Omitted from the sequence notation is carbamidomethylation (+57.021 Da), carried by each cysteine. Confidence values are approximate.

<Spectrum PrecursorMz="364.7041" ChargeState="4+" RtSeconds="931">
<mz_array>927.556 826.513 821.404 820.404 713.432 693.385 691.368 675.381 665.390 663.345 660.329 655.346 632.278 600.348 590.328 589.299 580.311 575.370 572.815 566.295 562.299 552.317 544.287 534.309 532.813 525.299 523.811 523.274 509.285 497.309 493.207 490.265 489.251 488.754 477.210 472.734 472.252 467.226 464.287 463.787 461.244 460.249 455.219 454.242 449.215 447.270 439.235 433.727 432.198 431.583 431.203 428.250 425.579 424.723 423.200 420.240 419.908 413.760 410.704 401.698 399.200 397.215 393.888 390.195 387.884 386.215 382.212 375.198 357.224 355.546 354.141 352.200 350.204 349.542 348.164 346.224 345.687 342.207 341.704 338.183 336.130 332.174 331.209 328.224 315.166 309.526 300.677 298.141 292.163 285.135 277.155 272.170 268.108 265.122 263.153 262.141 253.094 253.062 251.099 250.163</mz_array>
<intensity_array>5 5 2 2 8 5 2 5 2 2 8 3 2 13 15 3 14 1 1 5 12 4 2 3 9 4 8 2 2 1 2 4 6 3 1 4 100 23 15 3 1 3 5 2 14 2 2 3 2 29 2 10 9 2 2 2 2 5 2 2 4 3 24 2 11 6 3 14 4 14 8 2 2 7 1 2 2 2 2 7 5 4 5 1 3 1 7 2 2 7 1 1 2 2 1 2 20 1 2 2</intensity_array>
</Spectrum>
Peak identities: {"y4": 472.252, "y11³⁺": 431.583, "y10³⁺": 393.888, "IDHT internal": 467.226, "DH internal": 253.094, "y10²⁺": 590.328, "y8²⁺": 464.287, "y3": 375.198, "y9³⁺": 355.546, "y5": 600.348, "y9²⁺": 532.813, "y6": 713.432, "y9-H2O²⁺": 523.811, "DHT internal": 354.141, "y5²⁺": 300.677, "DHT-H2O internal": 336.130, "y7²⁺": 413.760, "y8": 927.556, "y7": 826.513, "y4-NH3": 455.219, "y6²⁺": 357.224, "y5-NH3²⁺": 292.163, "b4²⁺": 265.122, "HTL internal": 352.200, "y4-H2O": 454.242, "PEA internal": 298.141, "b2": 277.155, "TLL internal": 328.224}
Peptide matches:
#1 YIDHTLLKPEAR | 0.99
PTMs: none
Explained intensity: 58%
Backbone bonds with an ion: 9 of 11
Source protein: Deoxyribose-phosphate aldolase (deoC, Q1D0G6)
Observed mass: 1454.787 Da
Cleavage: one end was not made by the enzyme

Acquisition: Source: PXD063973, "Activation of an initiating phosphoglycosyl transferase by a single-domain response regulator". The sample analysed here came from Myxococcus xanthus DK 1622. Digest: trypsin. Fragmentation: HCD; instrument: Orbitrap Exploris 480.